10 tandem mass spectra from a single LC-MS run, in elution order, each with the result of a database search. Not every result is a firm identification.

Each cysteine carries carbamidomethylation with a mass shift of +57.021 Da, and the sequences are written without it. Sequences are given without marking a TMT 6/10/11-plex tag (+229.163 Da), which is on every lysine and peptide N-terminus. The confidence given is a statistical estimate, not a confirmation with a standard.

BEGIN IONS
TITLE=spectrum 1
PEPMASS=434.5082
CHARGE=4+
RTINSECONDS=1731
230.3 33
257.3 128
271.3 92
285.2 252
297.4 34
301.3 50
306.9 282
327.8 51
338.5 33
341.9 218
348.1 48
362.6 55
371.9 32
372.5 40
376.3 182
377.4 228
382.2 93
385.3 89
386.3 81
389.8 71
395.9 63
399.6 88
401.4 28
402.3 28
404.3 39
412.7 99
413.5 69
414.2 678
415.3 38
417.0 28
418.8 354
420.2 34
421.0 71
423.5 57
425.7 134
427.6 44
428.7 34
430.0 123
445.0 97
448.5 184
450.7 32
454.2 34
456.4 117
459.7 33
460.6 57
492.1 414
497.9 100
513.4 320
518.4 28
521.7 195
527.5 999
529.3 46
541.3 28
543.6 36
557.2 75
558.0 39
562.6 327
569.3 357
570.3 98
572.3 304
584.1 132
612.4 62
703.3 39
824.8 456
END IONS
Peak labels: y1 +K (376.3); y2 +H (513.4); y2++ (257.3); y3++ +V (306.9); y6++ +AVE (456.4); y7++ +A (492.1); y8++ +A (527.5); y9++ +I (584.1); b1 +A (301.3); b3 +MH (569.3); b3++ (285.2); b4++ +I (341.9); b5++ +A (377.4); b6++ +A (412.7); b7++ +A (448.5); b8++ +V (497.9); b9++ +E (562.6); b2-H2O (414.2); a3 (541.3); p-H2O++++ (430.0); b2-H2O 13C (415.3); b3 13C (570.3)
Best candidate: AMHIAAAVEVHK (almost certain)
Modifications: only the fixed ones
Calculated mass: 1734.0016 Da
Precursor error: +1.2 ppm
Bonds covered: 10 of 11
Protein match: Fumarate hydratase, mitochondrial (Fh, P97807)

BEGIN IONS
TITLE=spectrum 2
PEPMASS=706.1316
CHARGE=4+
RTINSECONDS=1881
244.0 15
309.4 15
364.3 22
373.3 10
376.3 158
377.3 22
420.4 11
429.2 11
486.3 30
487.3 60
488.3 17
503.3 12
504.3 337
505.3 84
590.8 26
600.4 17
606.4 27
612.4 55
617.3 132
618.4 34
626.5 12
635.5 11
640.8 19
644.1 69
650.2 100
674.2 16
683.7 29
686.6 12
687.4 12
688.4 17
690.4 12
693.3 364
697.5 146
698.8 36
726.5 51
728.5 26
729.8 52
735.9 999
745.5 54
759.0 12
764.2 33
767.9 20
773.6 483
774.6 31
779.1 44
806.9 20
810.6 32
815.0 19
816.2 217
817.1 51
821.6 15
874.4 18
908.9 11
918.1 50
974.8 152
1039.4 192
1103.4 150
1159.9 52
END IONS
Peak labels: y1 +K (376.3); y2 +Q (504.3); y3 +L (617.3); y4 +Q (745.5); b8++ (590.8); b14++ (918.1); b15++ +L (974.8); b15+++ (650.2); b16++ +E (1039.4); b16+++ (693.3); b17++ +Q (1103.4); b17+++ (735.9); b18++ +L (1159.9); b18+++ (773.6); y2-H2O (486.3); y2-NH3 (487.3); y4-NH3 (728.5); b19+++ or y19-H2O+++ (816.2); y1 13C (377.3); y2-NH3 13C (488.3); y2 13C (505.3); y3 13C (618.4)
Best candidate: QT(-18.01)MQVDEHARPQTTLEQLQK (about even) or QTMQVDEHARPQT(-18.01)TLEQLQK (less likely) or QTMQVDEHARPQTT(-18.01)LEQLQK (less likely) or QTMQVD(-18.01)EHARPQTTLEQLQK (less likely)
Same sequence; the site is what is uncertain.

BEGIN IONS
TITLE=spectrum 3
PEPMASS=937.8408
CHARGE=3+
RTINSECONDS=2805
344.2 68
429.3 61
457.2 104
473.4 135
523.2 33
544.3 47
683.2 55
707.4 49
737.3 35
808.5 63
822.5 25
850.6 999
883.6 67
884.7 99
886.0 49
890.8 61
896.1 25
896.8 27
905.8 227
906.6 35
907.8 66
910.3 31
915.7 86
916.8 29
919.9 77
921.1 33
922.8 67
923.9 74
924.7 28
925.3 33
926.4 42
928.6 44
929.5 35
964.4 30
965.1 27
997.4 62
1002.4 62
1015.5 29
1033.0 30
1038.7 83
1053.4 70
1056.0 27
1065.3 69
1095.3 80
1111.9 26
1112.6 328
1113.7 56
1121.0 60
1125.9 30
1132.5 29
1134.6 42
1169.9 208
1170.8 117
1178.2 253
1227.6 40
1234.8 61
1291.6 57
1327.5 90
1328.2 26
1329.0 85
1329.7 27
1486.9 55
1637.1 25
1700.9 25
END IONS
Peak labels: y2 +PK (473.4); y3 +A (544.3); y4 +Y (707.4); y5 +T (808.5); y7 +GV (964.4); y12 (1486.9); y14++ +GR (850.6); y16++ +NN(+0.98) (965.1); y18++ +SL (1065.3); y20++ +PE (1178.2); y21++ +L (1234.8); b1 +N (344.2); b2 +L (457.2); b4 +PE (683.2); b6 +SL (883.6); b7 +N (997.4); b8 +N(+0.98) (1112.6); b17++ (1002.4); b19++ +TY (1134.6); b14-H2O (1700.9); b15-H2O++ (915.7); a2 (429.3); b20++ or y20-NH3++ (1169.9); b8 13C (1113.7)
Best candidate: NLPESLNN(+0.98)GRPQPAEGVTYAPK (highly likely)
Modifications: deamidation on N8
Calculated mass: 2810.4969 Da
Precursor error: +1.3 ppm
Bonds covered: 12 of 21
Protein match: Methionyl-tRNA formyltransferase, mitochondrial (Mtfmt, Q9D799)

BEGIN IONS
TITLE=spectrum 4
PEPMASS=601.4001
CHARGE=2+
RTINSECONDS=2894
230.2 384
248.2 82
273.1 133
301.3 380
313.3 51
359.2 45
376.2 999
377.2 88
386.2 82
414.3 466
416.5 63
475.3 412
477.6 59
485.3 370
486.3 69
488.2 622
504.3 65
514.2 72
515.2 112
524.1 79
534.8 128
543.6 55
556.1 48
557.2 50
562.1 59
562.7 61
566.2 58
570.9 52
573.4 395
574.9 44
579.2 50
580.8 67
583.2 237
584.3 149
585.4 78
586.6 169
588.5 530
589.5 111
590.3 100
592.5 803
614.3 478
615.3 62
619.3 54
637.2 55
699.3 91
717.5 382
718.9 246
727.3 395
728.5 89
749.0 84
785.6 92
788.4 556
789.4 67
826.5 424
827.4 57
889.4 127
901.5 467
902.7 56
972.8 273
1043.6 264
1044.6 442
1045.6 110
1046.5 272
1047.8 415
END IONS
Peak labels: y1 +K (376.2); y2 +V (475.3); y3 +L (588.5); y4 +E (717.5); y5 +A (788.4); y6 +L (901.5); b1 +A (301.3); b2 +L (414.3); b3 +A (485.3); b4 +E (614.3); b5 +L (727.3); b6 +V (826.5); a1 (273.1); a2 (386.2); p-H2O++ (592.5); y1 13C (377.2); b3 13C (486.3); y3 13C (589.5); b4 13C (615.3); b5 13C (728.5); y5 13C (789.4); b6 13C (827.4)
Best candidate: ALAELVK (almost certain)
Modifications: only the fixed ones
Calculated mass: 1200.7848 Da
Precursor error: +0.7 ppm
Bonds covered: 6 of 6
Protein match: Albumin (Alb, P07724)

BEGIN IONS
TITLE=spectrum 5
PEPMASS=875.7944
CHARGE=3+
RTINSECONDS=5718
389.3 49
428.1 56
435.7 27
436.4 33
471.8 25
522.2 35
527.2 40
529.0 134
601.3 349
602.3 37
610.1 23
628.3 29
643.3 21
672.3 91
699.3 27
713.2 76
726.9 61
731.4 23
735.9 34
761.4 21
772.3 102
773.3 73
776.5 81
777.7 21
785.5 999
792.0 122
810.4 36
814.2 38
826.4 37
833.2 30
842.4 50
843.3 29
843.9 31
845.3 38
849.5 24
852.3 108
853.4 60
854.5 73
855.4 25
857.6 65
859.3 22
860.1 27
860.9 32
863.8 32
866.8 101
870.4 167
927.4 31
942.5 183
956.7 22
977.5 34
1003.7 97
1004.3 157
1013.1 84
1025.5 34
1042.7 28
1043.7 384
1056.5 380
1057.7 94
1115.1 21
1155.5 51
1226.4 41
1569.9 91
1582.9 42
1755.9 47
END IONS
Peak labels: y3 +ITR (389.3); y5 +PD (601.3); y6 +A (672.3); y8 +PT (870.4); y8++ (435.7); y9 +W (1056.5); y9++ (529.0); y10 +V (1155.5); y14 (1582.9); y14++ (792.0); y15++ +T (842.4); b4 (643.3); b5 +E (772.3); b7 +VA (942.5); b8 +T (1043.7); b12++ (735.9); b13 +V (1569.9); b13++ (785.5); b14 +W (1755.9); b16++ +PT (977.5); b17++ +A (1013.1); b6-NH3 (854.5); b8-H2O (1025.5); b12-H2O++ (726.9); b13-H2O++ (776.5); b17-H2O++ (1004.3); y5 13C (602.3); b6-NH3 13C (855.4); y9 13C (1057.7)
Best candidate: ALTQEVATPDSQVWPTAPDITR (almost certain)
Modifications: only the fixed ones
Calculated mass: 2624.3649 Da
Precursor error: -1.3 ppm
Bonds covered: 10 of 21
Protein match: Enhancer of mRNA-decapping protein 4 (Edc4, Q3UJB9)

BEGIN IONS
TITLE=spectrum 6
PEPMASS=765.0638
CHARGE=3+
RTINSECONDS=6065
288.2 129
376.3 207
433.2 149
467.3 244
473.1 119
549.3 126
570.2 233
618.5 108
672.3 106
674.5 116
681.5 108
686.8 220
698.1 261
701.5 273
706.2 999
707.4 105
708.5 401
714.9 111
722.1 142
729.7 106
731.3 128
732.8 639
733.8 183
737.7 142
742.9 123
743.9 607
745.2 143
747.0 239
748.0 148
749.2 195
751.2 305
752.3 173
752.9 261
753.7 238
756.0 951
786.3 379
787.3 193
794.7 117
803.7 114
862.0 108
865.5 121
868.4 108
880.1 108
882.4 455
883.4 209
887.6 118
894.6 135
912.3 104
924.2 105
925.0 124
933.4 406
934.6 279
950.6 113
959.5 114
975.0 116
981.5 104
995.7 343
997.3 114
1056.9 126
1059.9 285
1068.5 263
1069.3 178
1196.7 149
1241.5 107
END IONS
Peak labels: y3 +EER (433.2); y4 +H (570.2); y5 +Q (698.1); y7 +IA (882.4); y10 +SNL (1196.7); b4 (672.3); b5 +N (786.3); b6 +F (933.4); b10++ (706.2); b13++ +IAQ (862.0); b5 13C (787.3); y7 13C (883.4)
Best candidate: VTLENFYSNLIAQHEER picked at isotope +1 (about even) or VTLEN(+0.98)FYSNLIAQHEER (less likely)
Protein match: Serine/threonine-protein kinase 38 (Stk38, Q91VJ4)

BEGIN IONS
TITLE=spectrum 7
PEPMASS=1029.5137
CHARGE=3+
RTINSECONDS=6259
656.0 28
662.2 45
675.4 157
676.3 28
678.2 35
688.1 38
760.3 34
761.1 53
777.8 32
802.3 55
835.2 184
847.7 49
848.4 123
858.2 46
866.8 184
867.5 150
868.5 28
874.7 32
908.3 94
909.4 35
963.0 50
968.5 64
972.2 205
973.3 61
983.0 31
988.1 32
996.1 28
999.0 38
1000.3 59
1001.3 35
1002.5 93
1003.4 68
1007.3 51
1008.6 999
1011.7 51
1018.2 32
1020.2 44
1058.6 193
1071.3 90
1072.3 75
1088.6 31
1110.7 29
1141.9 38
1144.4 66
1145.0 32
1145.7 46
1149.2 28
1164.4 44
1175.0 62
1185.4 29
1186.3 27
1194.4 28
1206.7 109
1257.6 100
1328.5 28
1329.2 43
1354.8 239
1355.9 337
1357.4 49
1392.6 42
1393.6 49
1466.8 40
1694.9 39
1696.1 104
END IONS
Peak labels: y3 +WLK (675.4); y9 (1257.6); y10 +P (1354.8); y13 +PQD (1694.9); y13++ (848.4); y16++ +PSH (1008.6); b5 (760.3); b7 +PD (972.2); b8 +V (1071.3); b11 +PSH (1392.6); b14++ +PQD (866.8); b17++ +PLG (1000.3); b21++ (1206.7); b23++ +WL (1355.9); y3 13C (676.3); b7 13C (973.3); b8 13C (1072.3)
Best candidate: D(-18.01)DGNM(+15.99)PDVPSHPQDPLGPSLDWLK (less likely) or DD(-18.01)GNM(+15.99)PDVPSHPQDPLGPSLDWLK (less likely)
Same sequence; the site is what is uncertain.

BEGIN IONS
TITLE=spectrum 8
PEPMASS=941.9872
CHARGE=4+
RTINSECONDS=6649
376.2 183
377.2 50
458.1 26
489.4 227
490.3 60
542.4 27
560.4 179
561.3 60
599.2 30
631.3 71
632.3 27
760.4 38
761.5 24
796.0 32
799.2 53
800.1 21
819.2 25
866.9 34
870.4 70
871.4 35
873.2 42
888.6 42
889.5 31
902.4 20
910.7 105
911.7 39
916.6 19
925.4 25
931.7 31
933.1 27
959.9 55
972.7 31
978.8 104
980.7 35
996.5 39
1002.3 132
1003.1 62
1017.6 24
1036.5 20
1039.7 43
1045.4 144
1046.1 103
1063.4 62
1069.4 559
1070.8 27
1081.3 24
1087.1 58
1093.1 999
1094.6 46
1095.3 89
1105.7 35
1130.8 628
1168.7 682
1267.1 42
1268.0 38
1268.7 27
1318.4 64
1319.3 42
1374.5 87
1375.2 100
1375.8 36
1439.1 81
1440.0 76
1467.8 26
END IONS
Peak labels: y1 +K (376.2); y2 +I (489.4); y3 +A (560.4); y4 +A (631.3); y5 +E (760.4); y7 +GA (888.6); y8 +E (1017.6); y9 +L (1130.8); y16++ (972.7); y27+++ (1069.4); b17++ (1094.6); b20++ +M(+15.99)PT (1267.1); b23++ +TLE (1439.1); y3-H2O (542.4); y7-H2O (870.4); b22++ or b10 (1374.5); y1 13C (377.2); y2 13C (490.3); y3 13C (561.3); y4 13C (632.3); y5 13C (761.5); y7-H2O 13C (871.4)
Best candidate: QAEAFLNNQEYVLAHTEM(+15.99)PTTLEGAEAAIK picked at isotope +1 (more likely than not) or QAEAFLNN(+0.98)QEYVLAHTEM(+15.99)PTTLEGAEAAIK (less likely) or QAEAFLN(+0.98)NQEYVLAHTEM(+15.99)PTTLEGAEAAIK (less likely) or QAEAFLNNQ(+0.98)EYVLAHTEM(+15.99)PTTLEGAEAAIK (less likely)
Protein match: Spectrin beta chain, non-erythrocytic 1 (Sptbn1, Q62261)

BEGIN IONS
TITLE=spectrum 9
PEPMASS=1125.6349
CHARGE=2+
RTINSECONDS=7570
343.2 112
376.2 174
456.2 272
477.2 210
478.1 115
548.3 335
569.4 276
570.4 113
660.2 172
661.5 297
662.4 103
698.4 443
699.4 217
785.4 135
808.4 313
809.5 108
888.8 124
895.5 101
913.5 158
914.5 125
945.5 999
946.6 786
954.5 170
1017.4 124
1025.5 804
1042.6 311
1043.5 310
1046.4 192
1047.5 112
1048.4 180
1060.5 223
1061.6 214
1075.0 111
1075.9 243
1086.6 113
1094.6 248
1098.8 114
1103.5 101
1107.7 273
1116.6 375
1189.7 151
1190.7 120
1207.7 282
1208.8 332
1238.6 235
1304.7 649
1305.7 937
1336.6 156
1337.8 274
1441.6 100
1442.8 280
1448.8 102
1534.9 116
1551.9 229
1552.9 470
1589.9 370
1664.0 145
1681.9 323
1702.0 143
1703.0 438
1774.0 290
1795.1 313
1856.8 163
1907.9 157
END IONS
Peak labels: y1 +K (376.2); y2 +T (477.2); y3 +A (548.3); y4 +L (661.5); y5 +F (808.4); y6 +H (945.5); y7 +D (1060.5); y8 +F (1207.7); y9 +E (1336.6); y11 +SQ (1551.9); y14++ +LLE (954.5); b1 +L (343.2); b2 +L (456.2); b3 +L (569.4); b4 +E (698.4); b5 +S (785.4); b6 +Q (913.5); b7 +E (1042.6); b9 +FD (1304.7); b10 +H (1441.6); b6-H2O (895.5); b7-NH3 (1025.5); b14-NH3 (1856.8); b3 13C (570.4); y4 13C (662.4); b4 13C (699.4); y5 13C (809.5)
Best candidate: LLLESQEFDHFLATK picked at isotope +1 (highly likely)
Modifications: only the fixed ones
Calculated mass: 2248.2509 Da
Bonds covered: 14 of 14
Protein match: 2-oxoadipate dehydrogenase complex component E1 (Dhtkd1, A2ATU0)

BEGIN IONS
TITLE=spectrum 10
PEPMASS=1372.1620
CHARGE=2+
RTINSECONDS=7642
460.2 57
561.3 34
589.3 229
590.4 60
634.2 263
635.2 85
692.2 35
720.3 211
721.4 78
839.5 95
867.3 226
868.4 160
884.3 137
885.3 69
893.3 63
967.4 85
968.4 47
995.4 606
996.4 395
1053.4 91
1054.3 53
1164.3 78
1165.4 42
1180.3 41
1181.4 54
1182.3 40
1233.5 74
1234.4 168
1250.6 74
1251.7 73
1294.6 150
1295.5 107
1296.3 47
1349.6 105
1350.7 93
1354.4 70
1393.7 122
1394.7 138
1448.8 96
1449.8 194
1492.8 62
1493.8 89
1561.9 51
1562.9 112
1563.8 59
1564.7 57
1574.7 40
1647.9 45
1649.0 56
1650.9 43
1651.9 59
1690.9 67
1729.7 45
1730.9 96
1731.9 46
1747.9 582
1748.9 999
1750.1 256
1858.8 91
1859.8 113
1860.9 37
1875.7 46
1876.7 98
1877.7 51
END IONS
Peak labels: y6 (634.2); y9 +GSD (893.3); y10 +C (1053.4); y11 +Q (1181.4); y12 +L (1294.6); y13 +V (1393.7); y14 +V (1492.8); y17 +PSA (1747.9); y18 +Q (1875.7); b2 +VM (460.2); b3 +E (589.3); b4 +M (720.3); b5 +F (867.3); b6 +Q (995.4); b9 +PSA (1250.6); b10 +V (1349.6); b11 +V (1448.8); b12 +L (1561.9); y11-NH3 (1164.3); y17-H2O (1729.7); y18-NH3 (1858.8); b9-NH3 (1233.5); a3 (561.3); a4 (692.2); a5 (839.5); a6 (967.4); b3 13C (590.4); y6 13C (635.2); b4 13C (721.4); b5 13C (868.4); b6 13C (996.4); y10 13C (1054.3); y11-NH3 13C (1165.4); y11 13C (1182.3); y12 13C (1295.5); b10 13C (1350.7); y18-NH3 13C (1859.8)
Best candidate: VMEMFQPSAVVLQCGSDSLSGDR picked at isotope +1 (highly likely)
Modifications: only the fixed ones
Calculated mass: 2741.3026 Da
Bonds covered: 12 of 22
Protein match: Histone deacetylase 1 (Hdac1, O09106)

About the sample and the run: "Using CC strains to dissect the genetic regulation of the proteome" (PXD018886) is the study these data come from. The sample under study is from Mus musculus. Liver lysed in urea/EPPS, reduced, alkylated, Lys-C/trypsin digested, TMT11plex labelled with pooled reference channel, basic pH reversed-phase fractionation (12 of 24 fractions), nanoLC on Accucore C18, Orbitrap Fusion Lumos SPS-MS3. Cleaved with trypsin. Fragmentation by CID; spectra measured on Orbitrap Fusion Lumos. Fragment m/z values are accurate only to about 0.5.